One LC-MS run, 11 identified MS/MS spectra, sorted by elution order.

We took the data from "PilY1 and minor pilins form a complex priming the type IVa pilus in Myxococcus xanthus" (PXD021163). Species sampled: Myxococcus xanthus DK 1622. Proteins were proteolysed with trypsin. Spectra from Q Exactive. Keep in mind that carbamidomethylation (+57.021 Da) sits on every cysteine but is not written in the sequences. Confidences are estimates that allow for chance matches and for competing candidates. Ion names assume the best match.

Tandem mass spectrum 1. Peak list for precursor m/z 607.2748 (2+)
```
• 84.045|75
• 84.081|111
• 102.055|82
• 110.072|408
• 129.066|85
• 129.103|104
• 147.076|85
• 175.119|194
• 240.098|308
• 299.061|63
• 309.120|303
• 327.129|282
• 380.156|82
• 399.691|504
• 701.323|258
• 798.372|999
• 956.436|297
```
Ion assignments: 84.045 imm E-18, 102.055 a1, 175.119 y1, 240.098 b2-18, 327.129 b3-18, 399.691 y7^2+, 701.323 y6, 798.372 y7, 956.436 y9
Putative peptide: EQSAPPQEGDR - 90%
Source protein: GYF domain-containing protein (MXAN_2752, Q1D8Q4)
Protein positions: 587-597
Taxon: Myxococcus xanthus

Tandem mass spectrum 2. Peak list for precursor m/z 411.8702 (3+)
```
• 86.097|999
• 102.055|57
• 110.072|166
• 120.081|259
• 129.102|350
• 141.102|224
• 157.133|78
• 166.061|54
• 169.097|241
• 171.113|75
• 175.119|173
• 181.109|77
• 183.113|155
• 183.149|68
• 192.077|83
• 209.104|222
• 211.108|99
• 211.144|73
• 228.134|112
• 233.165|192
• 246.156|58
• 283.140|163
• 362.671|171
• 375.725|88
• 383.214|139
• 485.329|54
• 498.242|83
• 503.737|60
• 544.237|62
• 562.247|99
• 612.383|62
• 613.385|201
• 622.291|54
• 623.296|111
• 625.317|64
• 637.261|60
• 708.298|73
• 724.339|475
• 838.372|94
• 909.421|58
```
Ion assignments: 86.097 imm L/I, 102.055 imm E, 110.072 imm H, 141.102 internal PA-28, 169.097 internal PA, 175.119 y1, 181.109 internal HA-28, 209.104 internal HA, 211.108 b2-17, 228.134 b2, 246.156 y2, 283.140 internal NPA, 362.671 y6^2+, 383.214 y3, 498.242 y4, 503.737 y9^2+, 724.339 y6, 838.372 y7, 909.421 y8
Putative peptide: INPANPEDHAR - 99%
Source protein: Polyketide synthase type I (MXAN_4298, Q1D4F0)
Protein positions: 1288-1298
Taxon: Myxococcus xanthus

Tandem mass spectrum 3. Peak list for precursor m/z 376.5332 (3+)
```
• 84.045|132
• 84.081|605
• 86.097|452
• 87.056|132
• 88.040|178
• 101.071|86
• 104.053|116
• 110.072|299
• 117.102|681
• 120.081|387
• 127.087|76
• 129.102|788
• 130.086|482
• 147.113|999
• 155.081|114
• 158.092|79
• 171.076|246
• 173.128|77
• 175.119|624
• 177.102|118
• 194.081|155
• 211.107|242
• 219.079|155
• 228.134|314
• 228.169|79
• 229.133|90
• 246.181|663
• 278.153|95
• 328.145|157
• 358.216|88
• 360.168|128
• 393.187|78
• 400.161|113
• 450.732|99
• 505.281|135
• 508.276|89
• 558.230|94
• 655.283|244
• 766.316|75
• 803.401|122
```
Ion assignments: 84.045 imm Q-17, 84.081 imm K-17, 88.040 imm D, 101.071 imm Q, 110.072 imm H, 120.081 imm F, 129.102 y1-18, 130.086 y1-17, 147.113 y1, 211.107 b2-17, 228.134 b2, 228.169 y2-18, 246.181 y2, 393.187 internal PGTH, 400.161 internal HFD, 450.732 y8^2+, 508.276 y4, 655.283 internal PGTHFD, 803.401 y7
Putative peptide: VQPGTHFDVK - 99%
Source protein: Transporter, small conductance mechanosensitive ion channel (MscS) family (MXAN_0606, Q1DEP9)
Protein positions: 505-514
Taxon: Myxococcus xanthus

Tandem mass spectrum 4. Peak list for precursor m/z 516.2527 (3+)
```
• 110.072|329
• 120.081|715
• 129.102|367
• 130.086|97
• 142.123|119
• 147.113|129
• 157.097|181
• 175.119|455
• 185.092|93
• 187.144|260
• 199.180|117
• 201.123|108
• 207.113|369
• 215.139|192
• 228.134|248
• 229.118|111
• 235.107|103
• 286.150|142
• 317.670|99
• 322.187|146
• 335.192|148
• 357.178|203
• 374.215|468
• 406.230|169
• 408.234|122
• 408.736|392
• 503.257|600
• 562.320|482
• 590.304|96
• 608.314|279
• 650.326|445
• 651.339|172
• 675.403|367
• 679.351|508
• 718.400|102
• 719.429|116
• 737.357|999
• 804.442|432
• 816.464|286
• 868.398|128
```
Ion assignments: 110.072 imm H, 120.081 imm F, 175.119 y1, 207.113 internal SF-28, 235.107 internal SF, 286.150 y2-17, 322.187 b3, 374.215 y3, 503.257 y4, 590.304 b6-18, 608.314 b6, 650.326 y5, 679.351 b7, 737.357 y6, 868.398 y7
Putative peptide: ALHGTQAMSFEAQR - 99%
Source protein: HAD superfamily (Subfamily IG) hydrolase, 5'-nucleotidase (MXAN_7091, Q1CWL9)
Protein positions: 98-111
Taxon: Myxococcus xanthus

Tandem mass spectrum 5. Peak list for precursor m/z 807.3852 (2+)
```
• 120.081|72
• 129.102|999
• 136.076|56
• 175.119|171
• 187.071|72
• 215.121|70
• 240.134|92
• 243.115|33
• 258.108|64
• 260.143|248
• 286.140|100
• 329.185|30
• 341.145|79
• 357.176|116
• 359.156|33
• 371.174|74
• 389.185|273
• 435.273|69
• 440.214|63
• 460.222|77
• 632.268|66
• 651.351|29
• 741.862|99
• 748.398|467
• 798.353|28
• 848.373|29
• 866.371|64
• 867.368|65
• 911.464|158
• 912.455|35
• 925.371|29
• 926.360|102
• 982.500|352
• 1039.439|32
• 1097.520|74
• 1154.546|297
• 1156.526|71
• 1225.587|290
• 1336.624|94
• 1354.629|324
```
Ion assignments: 120.081 imm F, 136.076 imm Y, 175.119 y1, 187.071 internal DA, 243.115 b2-17, 258.108 internal EAG, 260.143 b2, 329.185 internal KEA, 371.174 b3-18, 389.185 b3, 435.273 y3, 460.222 b4, 632.268 b6, 651.351 y5, 741.862 y13^2+, 748.398 y6, 866.371 b8, 867.368 b8 iso1, 911.464 y7, 982.500 y8, 1097.520 y9, 1154.546 y10, 1225.587 y11, 1336.624 y12-18, 1354.629 y12
Putative peptide: MKEAGDAYPSELFR - 99%
Source protein: Dipeptidyl-peptidase (MXAN_0870, Q1DDZ2)
Protein positions: 371-384
Taxon: Myxococcus xanthus

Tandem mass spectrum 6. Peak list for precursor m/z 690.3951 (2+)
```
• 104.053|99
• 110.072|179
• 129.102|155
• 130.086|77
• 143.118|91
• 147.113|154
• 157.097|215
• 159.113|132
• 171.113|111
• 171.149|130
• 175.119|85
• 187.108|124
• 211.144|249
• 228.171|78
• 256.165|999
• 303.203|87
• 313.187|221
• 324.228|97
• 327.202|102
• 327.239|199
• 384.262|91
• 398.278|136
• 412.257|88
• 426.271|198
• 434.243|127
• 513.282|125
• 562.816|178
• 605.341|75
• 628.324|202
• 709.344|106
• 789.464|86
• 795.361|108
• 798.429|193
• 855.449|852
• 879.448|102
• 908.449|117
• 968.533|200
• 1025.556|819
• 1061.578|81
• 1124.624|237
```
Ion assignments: 104.053 imm M, 110.072 imm H, 129.102 a2, 130.086 y1-17, 143.118 internal GL-28, 147.113 y1, 157.097 b2, 171.113 internal GL, 228.171 a3, 256.165 b3, 303.203 y3, 313.187 internal GVVG, 327.202 internal VGLG, 384.262 a5, 412.257 b5, 434.243 y4, 513.282 y11^2+, 562.816 y12^2+, 628.324 y6, 798.429 y8, 855.449 y9, 968.533 y10, 1025.556 y11, 1124.624 y12
Putative peptide: VGVVGLGGLGHMGVK - 99%
Source protein: Oxidoreductase, zinc-binding dehydrogenase family (MXAN_7323, Q1CVY7)
Protein positions: 179-193
Taxon: Myxococcus xanthus

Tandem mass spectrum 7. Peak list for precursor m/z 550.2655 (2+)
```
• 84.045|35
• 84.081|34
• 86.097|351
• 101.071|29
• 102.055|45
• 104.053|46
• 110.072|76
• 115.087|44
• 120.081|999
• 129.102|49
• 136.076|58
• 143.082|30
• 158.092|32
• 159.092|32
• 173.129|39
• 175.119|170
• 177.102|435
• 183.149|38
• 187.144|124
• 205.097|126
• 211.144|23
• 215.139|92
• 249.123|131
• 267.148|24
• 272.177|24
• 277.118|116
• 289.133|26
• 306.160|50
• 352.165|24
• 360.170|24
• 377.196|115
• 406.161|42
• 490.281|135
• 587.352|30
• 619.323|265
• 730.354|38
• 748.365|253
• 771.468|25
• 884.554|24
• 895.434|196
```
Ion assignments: 84.045 imm E-18, 86.097 imm L/I, 102.055 imm E, 104.053 imm M, 120.081 imm F, 158.092 y1-17, 175.119 y1, 177.102 a2, 205.097 b2, 249.123 internal FE-28, 277.118 internal FE, 289.133 y2-17, 306.160 y2, 352.165 b3, 360.170 y3-17, 377.196 y3, 406.161 internal FEE, 490.281 y4, 619.323 y5, 730.354 y6-18, 748.365 y6, 895.434 y7
Putative peptide: GFFEEIAMR - 99%
Source protein: MotA/TolQ/ExbB proton channel family protein (MXAN_6862, Q1CX94)
Protein positions: 21-29
Taxon: Myxococcus xanthus

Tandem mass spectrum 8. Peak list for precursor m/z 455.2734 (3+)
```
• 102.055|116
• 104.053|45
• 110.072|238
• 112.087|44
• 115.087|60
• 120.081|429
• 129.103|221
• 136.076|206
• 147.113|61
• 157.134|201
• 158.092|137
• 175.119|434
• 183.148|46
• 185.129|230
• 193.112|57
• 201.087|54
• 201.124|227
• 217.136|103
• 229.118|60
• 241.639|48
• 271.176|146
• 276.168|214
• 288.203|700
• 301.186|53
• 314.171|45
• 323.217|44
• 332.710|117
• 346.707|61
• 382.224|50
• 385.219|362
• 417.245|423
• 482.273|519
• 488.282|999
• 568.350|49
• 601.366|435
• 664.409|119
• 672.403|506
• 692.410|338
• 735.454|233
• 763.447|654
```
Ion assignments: 102.055 imm E, 112.087 imm R-17, 157.134 internal LA-28, 158.092 y1-17, 175.119 y1, 185.129 internal LA, 193.112 b3^2+, 201.087 internal AE, 201.124 a2, 229.118 b2, 241.639 b4^2+, 271.176 y2-17, 288.203 y2, 301.186 y5^2+, 314.171 internal LAE, 346.707 b6^2+, 382.224 b7^2+, 385.219 b3, 417.245 y3, 482.273 b4, 488.282 y4, 568.350 y10^2+, 601.366 y5, 664.409 a6, 672.403 y6, 692.410 b6, 735.454 a7, 763.447 b7
Putative peptide: DLRPPLALAELR - 99%
Source protein: Serine/threonine protein kinase (MXAN_6312, Q1CYT6)
Protein positions: 510-521
Taxon: Myxococcus xanthus

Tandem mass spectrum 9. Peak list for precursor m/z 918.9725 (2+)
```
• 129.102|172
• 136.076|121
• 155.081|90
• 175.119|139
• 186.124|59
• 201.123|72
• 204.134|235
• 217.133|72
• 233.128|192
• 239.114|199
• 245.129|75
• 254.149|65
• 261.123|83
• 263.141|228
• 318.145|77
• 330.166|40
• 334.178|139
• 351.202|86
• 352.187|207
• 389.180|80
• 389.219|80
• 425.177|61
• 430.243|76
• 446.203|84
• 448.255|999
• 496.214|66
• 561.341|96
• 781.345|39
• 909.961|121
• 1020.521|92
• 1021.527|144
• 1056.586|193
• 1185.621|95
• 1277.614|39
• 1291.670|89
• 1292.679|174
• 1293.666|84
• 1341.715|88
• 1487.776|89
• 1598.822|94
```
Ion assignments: 175.119 y1, 239.114 b2, 425.177 b4, 496.214 b5, 781.345 b8, 909.961 prec-18^2+, 1056.586 y9, 1185.621 y10, 1341.715 y12, 1598.822 y15
Putative peptide: HTADAGVEPDLLQALMR - 90%
Source protein: Transglycosylase SLT domain protein (MXAN_3344, Q1D731)
Protein positions: 647-663
Taxon: Myxococcus xanthus

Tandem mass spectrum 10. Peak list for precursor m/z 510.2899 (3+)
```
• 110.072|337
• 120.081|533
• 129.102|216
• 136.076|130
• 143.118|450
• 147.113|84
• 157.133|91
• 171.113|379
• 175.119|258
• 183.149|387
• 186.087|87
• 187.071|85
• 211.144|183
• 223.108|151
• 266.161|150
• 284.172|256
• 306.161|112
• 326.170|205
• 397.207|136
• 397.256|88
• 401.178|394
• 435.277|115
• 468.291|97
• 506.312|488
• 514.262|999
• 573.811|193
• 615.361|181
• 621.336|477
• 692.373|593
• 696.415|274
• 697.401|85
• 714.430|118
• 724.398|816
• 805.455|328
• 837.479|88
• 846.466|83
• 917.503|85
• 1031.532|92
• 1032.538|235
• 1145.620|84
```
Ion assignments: 120.081 imm F, 175.119 y1, 183.149 internal IP-28, 187.071 internal AD, 211.144 internal IP, 306.161 b5^2+, 326.170 internal DIP, 401.178 b3, 506.312 y4, 514.262 b4, 621.336 y5, 692.373 y6, 724.398 b6, 805.455 y7, 837.479 b7
Putative peptide: REDIPLLADAFLR - 99%
Source protein: Sigma-54 dependent DNA-binding response regulator (MXAN_2516, Q1D9D8)
Protein positions: 321-333
Taxon: Myxococcus xanthus

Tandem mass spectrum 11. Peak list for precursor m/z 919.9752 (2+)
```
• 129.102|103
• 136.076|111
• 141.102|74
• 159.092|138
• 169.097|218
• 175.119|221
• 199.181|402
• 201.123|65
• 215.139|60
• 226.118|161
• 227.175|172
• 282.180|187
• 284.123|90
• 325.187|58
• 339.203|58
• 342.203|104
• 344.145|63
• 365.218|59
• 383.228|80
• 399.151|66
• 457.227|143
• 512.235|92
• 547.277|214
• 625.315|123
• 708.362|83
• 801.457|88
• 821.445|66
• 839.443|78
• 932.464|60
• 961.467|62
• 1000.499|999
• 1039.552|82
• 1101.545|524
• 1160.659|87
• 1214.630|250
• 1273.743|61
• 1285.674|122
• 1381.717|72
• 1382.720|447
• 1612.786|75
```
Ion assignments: 141.102 internal PA-28, 159.092 imm W, 169.097 internal PA, 175.119 y1, 199.181 a2, 215.139 internal LT, 226.118 internal PQ, 227.175 b2, 282.180 internal PAL, 284.123 internal DPA, 339.203 internal PQL, 342.203 b3, 344.145 internal LDD, 383.228 internal PALT, 399.151 internal DDPA, 457.227 b4, 547.277 y3, 625.315 b6, 821.445 b8-18, 839.443 b8, 1000.499 y7, 1101.545 y8, 1214.630 y9, 1285.674 y10, 1382.720 y11, 1612.786 y13
Putative peptide: LLDDPALTPQLDWWR - 99%
Source protein: Non-ribosomal peptide synthetase/polyketide synthase (MXAN_3779, Q1D5W2)
Protein positions: 3412-3426
Taxon: Myxococcus xanthus